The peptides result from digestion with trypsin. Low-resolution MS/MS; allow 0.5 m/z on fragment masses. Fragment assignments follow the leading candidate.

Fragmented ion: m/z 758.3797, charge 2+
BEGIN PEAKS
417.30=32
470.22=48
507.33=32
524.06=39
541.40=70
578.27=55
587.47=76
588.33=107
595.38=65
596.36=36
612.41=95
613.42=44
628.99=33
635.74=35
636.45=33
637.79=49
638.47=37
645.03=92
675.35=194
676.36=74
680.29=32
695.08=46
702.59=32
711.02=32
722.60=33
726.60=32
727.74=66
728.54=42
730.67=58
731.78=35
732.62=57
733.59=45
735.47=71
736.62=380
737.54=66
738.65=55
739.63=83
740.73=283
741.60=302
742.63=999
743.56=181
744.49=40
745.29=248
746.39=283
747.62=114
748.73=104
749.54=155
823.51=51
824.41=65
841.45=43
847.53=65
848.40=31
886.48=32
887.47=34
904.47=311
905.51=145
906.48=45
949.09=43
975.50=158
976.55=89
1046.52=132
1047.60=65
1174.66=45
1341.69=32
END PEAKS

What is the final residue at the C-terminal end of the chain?
Arginine, written R.

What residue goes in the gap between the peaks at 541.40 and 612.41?
Here the gap is 71.01, a match for alanine (A) with its residue mass of 71.04.

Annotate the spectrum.
417.30	y3
588.33	y5
675.35	y6
746.39	y7
847.53	y8
904.47	y9
975.50	y10
1046.52	y11
1174.66	y12
645.03	y13^2
470.22	b4
541.40	b5
612.41	b6
841.45	b9
1341.69	b14
886.48	y9-H2O
887.47	y9-NH3
595.38	b6-NH3
823.51	b9-H2O
824.41	b9-NH3
749.54	prec-H2O^2
613.42	b6+i
676.36	y6+i
848.40	y8+i
905.51	y9+i
976.55	y10+i
1047.60	y11+i

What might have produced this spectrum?
  INNQAAGTASGNLER 0.99

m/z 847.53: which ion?
m/z 847.53 is y8: the last 8 residues (TASGNLER), charge 1+.